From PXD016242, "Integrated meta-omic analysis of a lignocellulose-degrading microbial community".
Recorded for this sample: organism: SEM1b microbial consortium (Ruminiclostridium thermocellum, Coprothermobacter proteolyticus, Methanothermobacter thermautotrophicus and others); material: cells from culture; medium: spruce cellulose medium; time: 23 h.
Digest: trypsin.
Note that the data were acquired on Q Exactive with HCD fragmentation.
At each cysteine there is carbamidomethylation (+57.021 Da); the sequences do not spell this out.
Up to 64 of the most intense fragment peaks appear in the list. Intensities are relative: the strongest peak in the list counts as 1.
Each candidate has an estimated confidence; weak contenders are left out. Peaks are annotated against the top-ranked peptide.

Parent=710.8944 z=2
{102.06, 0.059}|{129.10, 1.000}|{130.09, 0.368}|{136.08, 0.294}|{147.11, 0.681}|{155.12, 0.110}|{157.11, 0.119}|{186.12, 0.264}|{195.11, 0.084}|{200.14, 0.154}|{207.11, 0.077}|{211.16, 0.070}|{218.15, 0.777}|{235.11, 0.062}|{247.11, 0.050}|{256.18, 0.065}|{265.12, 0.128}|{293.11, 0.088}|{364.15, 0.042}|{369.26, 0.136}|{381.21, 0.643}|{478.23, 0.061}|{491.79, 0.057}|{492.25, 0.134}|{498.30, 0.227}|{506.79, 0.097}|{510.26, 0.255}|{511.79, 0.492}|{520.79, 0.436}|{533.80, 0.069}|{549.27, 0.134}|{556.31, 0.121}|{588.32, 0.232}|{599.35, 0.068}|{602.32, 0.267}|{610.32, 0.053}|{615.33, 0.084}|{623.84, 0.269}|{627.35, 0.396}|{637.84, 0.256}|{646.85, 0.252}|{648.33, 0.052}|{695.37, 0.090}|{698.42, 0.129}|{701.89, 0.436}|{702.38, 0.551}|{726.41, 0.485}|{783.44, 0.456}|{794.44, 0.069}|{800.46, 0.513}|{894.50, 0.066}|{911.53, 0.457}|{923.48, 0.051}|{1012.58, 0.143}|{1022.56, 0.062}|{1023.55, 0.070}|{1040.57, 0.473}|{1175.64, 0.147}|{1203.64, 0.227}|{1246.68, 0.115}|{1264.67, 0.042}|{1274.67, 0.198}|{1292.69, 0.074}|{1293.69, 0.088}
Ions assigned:
y1 +K 147.11
y2 +A 218.15
y3 +Y 381.21
y4 +E 510.26
y6 +GK 695.37
y7 +V 794.44
y8 +E 923.48
y11 +VIE 1264.67
b2 +RV 256.18
b3 +I 369.26
b4 +E 498.30
b5 +E 627.35
b6 +V 726.41
b7 +G 783.44
b8 +K 911.53
b9 +E 1040.57
b9^2 520.79
b10 +Y 1203.64
b10^2 602.32
b11 +A 1274.67
b11^2 637.84
y1-H2O 129.10
y1-NH3 130.09
y2-H2O 200.14
y4-H2O 492.25
y11-H2O 1246.68
y11-H2O^2 623.84
b5-NH3 610.32
b8-NH3 894.50
b9-H2O 1022.56
b9-NH3 1023.55
b9-H2O^2 511.79
a5 599.35
a6 698.42
a9 1012.58
a10 1175.64
p-H2O^2 701.89
p-NH3^2 702.38
internal GK 186.12
internal YA-CO 207.11
internal YA 235.11
internal EY-CO 265.12
internal EY 293.11
internal EYA 364.15
internal GKEY 478.23
immonium E 102.06
immonium Y 136.08
Proposed peptide: RVIEEVGKEYAK (99%)
Modifications: none
Elemental formula: C63H105N17O20
Theoretical neutral mass: 1419.7722 Da
Precursor mass error: +1.5 ppm
Share of listed intensity explained: 84%
Bond coverage: 11 of 11
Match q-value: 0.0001
Protein match: Pyruvate synthase subunit PorA (porA, F4LRY4)
Taxon: Tepidanaerobacter acetatoxydans
Stretches of unproven order: none